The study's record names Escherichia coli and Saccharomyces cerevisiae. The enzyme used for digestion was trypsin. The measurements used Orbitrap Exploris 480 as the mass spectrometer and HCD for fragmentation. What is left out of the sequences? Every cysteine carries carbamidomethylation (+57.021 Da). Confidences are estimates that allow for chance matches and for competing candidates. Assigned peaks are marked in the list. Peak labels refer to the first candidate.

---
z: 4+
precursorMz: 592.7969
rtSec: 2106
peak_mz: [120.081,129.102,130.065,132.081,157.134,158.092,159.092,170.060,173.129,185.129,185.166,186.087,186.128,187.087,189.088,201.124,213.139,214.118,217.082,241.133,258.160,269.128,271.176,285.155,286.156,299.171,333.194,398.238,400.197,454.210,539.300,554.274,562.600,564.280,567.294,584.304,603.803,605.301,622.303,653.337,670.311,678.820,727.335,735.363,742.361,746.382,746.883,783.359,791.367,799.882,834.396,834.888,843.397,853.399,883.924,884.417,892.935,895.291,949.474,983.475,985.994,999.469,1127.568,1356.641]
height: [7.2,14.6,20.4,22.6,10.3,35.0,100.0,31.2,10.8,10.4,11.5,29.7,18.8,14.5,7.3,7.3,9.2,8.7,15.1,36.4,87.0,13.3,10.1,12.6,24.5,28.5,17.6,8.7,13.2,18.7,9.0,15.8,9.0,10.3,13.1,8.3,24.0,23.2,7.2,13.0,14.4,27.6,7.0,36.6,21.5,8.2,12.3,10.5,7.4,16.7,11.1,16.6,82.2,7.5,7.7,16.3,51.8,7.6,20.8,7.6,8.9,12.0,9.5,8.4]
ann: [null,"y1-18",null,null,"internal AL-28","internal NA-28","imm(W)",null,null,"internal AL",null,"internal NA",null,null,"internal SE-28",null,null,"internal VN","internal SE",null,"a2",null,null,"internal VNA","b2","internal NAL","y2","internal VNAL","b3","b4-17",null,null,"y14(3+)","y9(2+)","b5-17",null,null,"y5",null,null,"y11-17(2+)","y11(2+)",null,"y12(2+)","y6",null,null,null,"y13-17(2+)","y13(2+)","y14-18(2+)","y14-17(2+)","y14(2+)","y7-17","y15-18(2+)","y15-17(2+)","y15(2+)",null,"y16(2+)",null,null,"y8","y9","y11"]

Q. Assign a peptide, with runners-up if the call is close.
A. {"WVNALVSELNDKEQHGSQWK": "very high"}

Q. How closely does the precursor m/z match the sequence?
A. The error is -1.0 ppm relative to the theoretical m/z of 592.7975.